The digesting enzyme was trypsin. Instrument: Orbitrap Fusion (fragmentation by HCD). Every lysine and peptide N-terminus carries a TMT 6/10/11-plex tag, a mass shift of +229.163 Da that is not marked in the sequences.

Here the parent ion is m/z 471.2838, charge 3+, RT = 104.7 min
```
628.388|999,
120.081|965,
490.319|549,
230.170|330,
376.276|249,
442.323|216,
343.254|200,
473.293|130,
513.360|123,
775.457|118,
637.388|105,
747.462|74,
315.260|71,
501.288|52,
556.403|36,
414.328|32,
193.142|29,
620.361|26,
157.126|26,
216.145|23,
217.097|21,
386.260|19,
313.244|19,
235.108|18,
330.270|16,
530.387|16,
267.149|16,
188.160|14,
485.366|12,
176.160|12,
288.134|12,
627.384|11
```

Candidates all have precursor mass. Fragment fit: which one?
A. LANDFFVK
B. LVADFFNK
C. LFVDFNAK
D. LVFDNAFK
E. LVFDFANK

Answer: B (LVADFFNK).

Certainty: 99%
Ions assigned: 120.08: immonium F; 230.17: cleaved tag; 315.26: a1; 343.25: b1; 376.28: y1; 414.33: a2; 442.32: b2; 473.29: y2-NH3; 485.37: a3; 490.32: y2; 513.36: b3; 620.36: y3-NH3; 628.39: b4; 637.39: y3; 747.46: a5; 775.46: b5